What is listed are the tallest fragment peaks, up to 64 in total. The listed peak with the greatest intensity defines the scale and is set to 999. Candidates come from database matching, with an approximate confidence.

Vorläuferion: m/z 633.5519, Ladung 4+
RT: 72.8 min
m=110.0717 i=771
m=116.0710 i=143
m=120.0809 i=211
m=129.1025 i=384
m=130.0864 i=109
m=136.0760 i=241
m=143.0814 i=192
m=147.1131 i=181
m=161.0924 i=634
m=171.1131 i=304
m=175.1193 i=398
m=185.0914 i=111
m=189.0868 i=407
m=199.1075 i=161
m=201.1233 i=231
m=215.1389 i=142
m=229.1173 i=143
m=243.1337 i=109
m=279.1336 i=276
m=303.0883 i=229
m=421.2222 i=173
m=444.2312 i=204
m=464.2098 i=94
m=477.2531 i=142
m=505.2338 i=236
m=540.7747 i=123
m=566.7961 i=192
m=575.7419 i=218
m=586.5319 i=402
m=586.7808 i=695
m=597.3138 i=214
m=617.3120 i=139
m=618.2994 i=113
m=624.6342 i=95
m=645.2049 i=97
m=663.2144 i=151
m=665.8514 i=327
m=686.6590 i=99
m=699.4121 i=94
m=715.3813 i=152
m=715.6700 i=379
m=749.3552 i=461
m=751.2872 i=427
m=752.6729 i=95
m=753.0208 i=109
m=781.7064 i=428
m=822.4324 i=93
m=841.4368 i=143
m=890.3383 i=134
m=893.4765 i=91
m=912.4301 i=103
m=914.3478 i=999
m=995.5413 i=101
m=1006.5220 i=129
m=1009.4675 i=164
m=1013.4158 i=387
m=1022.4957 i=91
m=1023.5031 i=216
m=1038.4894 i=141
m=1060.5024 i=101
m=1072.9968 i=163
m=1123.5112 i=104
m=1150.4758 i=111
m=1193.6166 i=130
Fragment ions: 175.1193: y1; 464.2098: y4; 751.2872: y7; 914.3478: y8; 1013.4158: y9; 1150.4758: y10; 575.7419: y10^2; 624.6342: y18^3; 686.6590: y20^3; 1072.9968: y21^2; 715.6700: y21^3; 749.3552: y22^3; 781.7064: y23^3; 586.5319: y23^4; 189.0868: b2; 161.0924: a2; 171.1131: int(GI); 185.0914: int(SP); 199.1075: int(PT); 110.0717: immonium H; 136.0760: immonium Y; 586.7808: y23^4 isotope
Suggested sequence: TSPTSGEGARPGGIIHVYGDDSSDR (prob. 0.90)
PTMs: none
Mass error: +4.0 ppm
Bond coverage: 11 of 24
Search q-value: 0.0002
Protein: C-Jun-amino-terminal kinase-interacting protein 3 (MAPK8IP3, Q9UPT6)
Taxon: Homo sapiens

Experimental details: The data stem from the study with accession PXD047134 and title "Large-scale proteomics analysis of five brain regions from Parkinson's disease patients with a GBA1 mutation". Sample from Homo sapiens. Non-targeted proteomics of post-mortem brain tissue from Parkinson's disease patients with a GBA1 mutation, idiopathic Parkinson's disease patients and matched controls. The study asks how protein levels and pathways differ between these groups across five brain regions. Recorded for this sample: material: brain tissue; clinical group: idiopathic Parkinson's disease. Cleavage enzyme: trypsin. Fragmentation by HCD; spectra measured on Q Exactive HF.